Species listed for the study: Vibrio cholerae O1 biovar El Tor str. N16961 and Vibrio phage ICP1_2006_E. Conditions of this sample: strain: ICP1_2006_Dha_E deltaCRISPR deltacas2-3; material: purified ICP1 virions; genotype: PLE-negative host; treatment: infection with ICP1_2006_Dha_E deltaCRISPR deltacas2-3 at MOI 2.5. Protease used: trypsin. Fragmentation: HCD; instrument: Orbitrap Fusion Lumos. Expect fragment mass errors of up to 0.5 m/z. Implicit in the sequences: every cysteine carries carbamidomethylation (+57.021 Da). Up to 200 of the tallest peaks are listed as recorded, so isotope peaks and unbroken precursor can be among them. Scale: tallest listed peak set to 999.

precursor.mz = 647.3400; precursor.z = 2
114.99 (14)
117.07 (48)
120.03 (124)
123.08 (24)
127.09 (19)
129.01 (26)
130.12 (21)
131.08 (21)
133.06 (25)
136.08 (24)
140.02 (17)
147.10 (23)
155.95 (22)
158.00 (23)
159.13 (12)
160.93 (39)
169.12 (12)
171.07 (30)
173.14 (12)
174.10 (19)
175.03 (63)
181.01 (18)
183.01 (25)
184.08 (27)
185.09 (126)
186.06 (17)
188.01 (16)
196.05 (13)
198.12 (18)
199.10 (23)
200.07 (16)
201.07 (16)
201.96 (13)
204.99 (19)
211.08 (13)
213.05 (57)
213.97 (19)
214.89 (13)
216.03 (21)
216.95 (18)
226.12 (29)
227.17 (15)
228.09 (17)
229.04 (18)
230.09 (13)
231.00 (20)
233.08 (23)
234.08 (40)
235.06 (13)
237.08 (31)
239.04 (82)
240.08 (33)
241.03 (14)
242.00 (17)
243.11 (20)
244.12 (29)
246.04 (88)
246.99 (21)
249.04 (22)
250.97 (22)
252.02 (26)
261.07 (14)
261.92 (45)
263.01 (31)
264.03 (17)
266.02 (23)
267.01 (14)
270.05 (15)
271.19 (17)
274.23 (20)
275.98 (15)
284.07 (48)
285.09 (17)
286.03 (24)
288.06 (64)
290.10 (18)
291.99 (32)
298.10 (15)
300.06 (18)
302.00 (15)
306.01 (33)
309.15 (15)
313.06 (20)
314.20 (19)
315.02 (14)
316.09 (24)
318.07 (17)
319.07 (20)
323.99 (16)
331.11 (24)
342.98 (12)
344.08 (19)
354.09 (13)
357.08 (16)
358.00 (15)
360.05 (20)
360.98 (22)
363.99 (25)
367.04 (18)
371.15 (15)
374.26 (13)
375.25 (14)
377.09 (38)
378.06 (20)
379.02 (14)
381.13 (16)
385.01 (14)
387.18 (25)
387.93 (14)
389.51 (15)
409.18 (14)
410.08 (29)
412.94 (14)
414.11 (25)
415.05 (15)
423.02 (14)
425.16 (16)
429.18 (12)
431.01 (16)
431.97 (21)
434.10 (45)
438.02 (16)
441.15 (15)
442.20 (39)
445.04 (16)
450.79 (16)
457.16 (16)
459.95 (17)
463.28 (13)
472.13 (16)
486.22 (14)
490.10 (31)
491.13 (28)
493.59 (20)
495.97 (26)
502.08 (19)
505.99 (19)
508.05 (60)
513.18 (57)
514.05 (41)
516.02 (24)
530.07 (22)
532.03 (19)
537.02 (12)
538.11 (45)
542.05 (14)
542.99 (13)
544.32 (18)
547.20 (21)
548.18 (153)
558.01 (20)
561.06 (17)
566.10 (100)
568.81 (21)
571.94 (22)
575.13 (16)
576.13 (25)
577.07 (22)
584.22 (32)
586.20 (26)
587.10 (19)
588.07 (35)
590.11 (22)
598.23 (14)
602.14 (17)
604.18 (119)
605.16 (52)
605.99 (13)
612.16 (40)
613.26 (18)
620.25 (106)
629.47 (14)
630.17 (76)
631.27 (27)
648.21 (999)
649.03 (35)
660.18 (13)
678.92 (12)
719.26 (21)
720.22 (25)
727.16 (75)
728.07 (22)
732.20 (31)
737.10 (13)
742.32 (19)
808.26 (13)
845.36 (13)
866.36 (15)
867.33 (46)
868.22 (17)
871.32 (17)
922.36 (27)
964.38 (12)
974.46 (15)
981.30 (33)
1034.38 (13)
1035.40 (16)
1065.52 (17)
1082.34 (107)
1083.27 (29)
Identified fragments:
175.03: y1 +R
246.04: y2 +A
377.09: y3 +M
490.10: y4 +I
604.18: y5 +N
719.26: y6 +D
866.36: y7 +F
213.05: b2 +LV
575.13: b5 +TNF
410.08: b4-H2O
185.09: a2
286.03: a3
120.03: immonium F
605.16: y5 13C
Candidate sequences:
1) LVTNFDNIMAR [confident]
Calculated mass: 1292.6547 Da | Error: +8.3 ppm | Share of listed intensity explained: 13% | Cleavages seen: 8 of 10 | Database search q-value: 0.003 | Protein: Uncharacterized protein ORF76 (ORF76, F1D198) | Protein positions: 212-222 | Order not shown by the fragments: L1-V2, T3-N4